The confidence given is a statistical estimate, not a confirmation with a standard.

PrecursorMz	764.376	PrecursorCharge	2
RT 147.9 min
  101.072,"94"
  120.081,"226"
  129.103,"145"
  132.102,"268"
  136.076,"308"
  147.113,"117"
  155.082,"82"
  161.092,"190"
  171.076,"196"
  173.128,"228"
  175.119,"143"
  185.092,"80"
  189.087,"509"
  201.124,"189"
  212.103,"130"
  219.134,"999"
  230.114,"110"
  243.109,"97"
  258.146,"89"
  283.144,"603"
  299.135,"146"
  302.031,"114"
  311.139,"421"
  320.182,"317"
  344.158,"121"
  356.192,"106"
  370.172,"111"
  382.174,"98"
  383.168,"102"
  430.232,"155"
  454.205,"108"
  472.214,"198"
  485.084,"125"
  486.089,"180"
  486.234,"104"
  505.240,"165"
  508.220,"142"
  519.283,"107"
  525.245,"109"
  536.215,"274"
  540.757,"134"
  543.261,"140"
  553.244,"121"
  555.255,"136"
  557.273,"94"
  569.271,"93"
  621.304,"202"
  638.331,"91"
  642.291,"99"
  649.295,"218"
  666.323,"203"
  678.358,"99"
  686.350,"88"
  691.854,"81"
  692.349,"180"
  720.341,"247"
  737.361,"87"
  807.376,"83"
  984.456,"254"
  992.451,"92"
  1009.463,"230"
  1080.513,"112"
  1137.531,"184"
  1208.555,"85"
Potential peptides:
#1 YFAGNLASGGAAGATSL 0.99
Share of listed intensity explained: 64%
Peptide ends: one end was not made by the enzyme
Matched peaks:
* 219.134 = y2
* 283.144 = a2
* 189.087 = internal TS
* 311.139 = b2
* 320.182 = y3
* 136.076 = immonium Y
* 536.215 = b5-17
* 132.102 = y1
* 720.341 = b7-17
* 1009.463 = b11
* 120.081 = immonium F
* 649.295 = b6-17
* 666.323 = b6
* 171.076 = internal TS-18
* 161.092 = internal TS-28
* 201.124 = y2-18
* 1137.531 = b13
* 430.232 = y5-18
* 212.103 = internal GAT-18
* 553.244 = b5
* 1080.513 = b12
* 230.114 = internal GAT
* 525.245 = a5
* 519.283 = y6
* 356.192 = internal AGNL
* 382.174 = b3
* 243.109 = internal AGN
* 992.451 = b11-17
* 638.331 = a6
* 686.350 = y9-18
* 737.361 = b7
* 1208.555 = b14
* 807.376 = b8-17

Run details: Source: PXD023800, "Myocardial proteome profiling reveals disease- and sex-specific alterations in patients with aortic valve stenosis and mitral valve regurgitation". Organism: Homo sapiens. The sample: run type: pooled QC; method: Q Exactive HF-X, label-free data-dependent acquisition, unfractionated. Protein digestion was performed with trypsin. Note that fragmentation was by HCD.